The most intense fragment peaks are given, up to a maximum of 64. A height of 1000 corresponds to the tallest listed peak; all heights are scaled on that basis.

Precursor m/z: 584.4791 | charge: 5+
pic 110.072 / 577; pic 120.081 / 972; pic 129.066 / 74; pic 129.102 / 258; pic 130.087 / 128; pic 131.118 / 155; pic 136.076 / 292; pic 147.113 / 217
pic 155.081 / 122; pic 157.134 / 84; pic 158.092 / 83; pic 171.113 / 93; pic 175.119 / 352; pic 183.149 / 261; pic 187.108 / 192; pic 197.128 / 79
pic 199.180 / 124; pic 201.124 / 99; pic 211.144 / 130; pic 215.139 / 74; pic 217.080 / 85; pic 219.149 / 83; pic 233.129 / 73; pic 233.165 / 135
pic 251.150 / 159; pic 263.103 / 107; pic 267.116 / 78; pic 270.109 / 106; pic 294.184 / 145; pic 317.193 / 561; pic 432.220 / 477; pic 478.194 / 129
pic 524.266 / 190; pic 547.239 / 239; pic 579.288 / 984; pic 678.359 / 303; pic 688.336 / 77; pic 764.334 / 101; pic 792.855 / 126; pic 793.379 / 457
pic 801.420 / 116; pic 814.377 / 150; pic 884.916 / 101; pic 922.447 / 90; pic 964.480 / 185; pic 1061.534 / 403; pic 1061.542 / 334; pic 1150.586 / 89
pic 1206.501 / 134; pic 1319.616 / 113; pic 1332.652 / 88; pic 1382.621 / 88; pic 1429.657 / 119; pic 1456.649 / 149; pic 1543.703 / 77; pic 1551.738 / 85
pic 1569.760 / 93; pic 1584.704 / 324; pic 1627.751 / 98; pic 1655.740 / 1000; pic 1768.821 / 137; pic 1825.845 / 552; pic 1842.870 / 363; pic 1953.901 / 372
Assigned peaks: 175.12 y1, 317.19 y3, 432.22 y4, 579.29 y5, 678.36 y6, 793.38 y7, 524.27 b4, 1206.50 b10, 1456.65 b12, 1584.70 b14, 792.86 b14++, 1655.74 b15, 1768.82 b16, 884.92 b16++, 1825.85 b17, 1953.90 b18, 158.09 y1-NH3, 1627.75 a15, 129.07 int. AG, 171.11 int. LG, 217.08 int. TD, 251.15 int. LH, 263.10 int. FD, 110.07 H immonium, 120.08 F immonium
Proposed peptides: {"LC(cam)LHPHDM(ox)ADLHAGALGQATDVFDAAR": "99%"}
Modified residues: carbamidomethylation on C2 and oxidation on M8
Calculated mass: 2917.3599 Da
Error: -0.3 ppm
Share of listed intensity explained: 59%
Bonds covered: 14 of 26
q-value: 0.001
Precursor neutral mass: 2917.359 Da

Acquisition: Species listed for the study: Spodoptera frugiperda and Trichoplusia ni. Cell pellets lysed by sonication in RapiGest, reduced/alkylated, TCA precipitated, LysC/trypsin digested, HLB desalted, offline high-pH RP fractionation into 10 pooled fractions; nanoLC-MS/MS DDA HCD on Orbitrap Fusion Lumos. Sample details: strain: Sf21; material: cells; extract: tryptic peptides, high pH reversed-phase prefractionated; method: MaxQuant Andromeda peak list, HCD FTMS. The enzyme used for digestion was trypsin. Multiply charged fragments may be listed at their singly charged m/z, since the data were charge-deconvoluted.